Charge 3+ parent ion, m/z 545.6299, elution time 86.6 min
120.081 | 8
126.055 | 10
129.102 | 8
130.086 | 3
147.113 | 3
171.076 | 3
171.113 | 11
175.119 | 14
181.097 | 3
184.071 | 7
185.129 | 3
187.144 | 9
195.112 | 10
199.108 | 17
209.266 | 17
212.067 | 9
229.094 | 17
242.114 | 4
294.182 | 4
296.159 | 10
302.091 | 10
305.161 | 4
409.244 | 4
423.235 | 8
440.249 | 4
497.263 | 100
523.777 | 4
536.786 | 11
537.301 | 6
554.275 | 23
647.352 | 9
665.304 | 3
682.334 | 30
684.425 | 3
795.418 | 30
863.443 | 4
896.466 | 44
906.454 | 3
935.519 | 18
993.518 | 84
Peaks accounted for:
935.519,y8
229.094,b2
647.352,y12++
212.067,b2-NH3
120.081,Imm-F
129.102,y1-H2O
147.113,y1
130.086,y1-NH3
Proposed peptide: NNISTAVGDIDFLKK (confidence 0.90)
Chemical formula: C72H119N19O24; Calculated monoisotopic mass: 1633.8675 Da; Error: +0.2 ppm; Share of listed intensity explained: 13%; Backbone bonds with an ion: 4 of 14; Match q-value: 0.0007; Source protein: Alanine racemase (BSQ49_02545, A0A3Q8CJT3); Position in protein: 100-114; Organism: Liquorilactobacillus hordei; Observed mass: 1633.868 Da; Residues the ladder does not order: S4-V7, G8-K14

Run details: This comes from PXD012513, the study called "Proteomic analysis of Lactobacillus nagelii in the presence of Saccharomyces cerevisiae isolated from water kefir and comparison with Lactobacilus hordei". Sample conditions: organism: Liquorilactobacillus hordei; strain: TMW 1.1822; material: whole culture cells; treatment: none (single culture); time: 10 hour; medium: water kefir medium. Enzyme used for proteolysis: trypsin. Fragment spectra were generated by HCD and measured on Q Exactive HF.